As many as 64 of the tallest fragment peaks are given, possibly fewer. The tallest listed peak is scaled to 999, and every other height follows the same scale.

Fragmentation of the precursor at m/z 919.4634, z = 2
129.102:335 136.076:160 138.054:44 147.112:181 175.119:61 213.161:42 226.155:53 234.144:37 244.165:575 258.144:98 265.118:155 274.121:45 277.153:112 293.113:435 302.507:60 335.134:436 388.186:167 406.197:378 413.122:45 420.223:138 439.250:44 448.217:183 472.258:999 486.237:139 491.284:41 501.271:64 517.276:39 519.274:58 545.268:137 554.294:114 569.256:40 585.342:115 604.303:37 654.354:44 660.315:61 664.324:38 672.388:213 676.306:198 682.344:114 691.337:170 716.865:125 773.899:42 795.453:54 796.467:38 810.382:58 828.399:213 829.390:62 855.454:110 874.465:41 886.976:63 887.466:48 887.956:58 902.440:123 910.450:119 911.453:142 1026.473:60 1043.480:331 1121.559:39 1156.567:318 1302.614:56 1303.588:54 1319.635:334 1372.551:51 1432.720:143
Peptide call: EYLLYLSQHSSNQQK
Estimated confidence: 90%
Alternatives: -
Molecular formula: C81H124N22O27
Calculated monoisotopic mass: 1836.9006 Da
Precursor error: +6.3 ppm
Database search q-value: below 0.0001
Observed mass: 1836.912 Da
Residues whose order the peaks leave open: E1-Y2, S7-Q8, N12-Q14
Labelled peaks:
y1-H2O	129.102
immonium Y	136.076
y1	147.112
y2-NH3	258.144
a2	265.118
int. YL	277.153
b2	293.113
b3-H2O	388.186
b3	406.197
a4	491.284
b4-H2O	501.271
y4	517.276
b4	519.274
y5	604.303
a5	654.354
y11(2+)	660.315
b5-H2O	664.324
b5	682.344
y6	691.337
y12(2+)	716.865
y7-H2O	810.382
y7	828.399
p-H2O(2+)	910.450
y9-NH3	1026.473
y9	1043.480
y10	1156.567
y11-NH3	1302.614
y11	1319.635
y12	1432.720

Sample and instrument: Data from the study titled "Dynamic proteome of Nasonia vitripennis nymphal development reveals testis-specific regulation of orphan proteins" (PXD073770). Sample: Nasonia vitripennis. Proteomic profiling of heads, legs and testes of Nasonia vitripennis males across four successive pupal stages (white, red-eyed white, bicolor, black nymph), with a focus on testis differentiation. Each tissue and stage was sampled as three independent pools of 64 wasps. Enzyme used for proteolysis: trypsin. Data were collected on Q Exactive HF.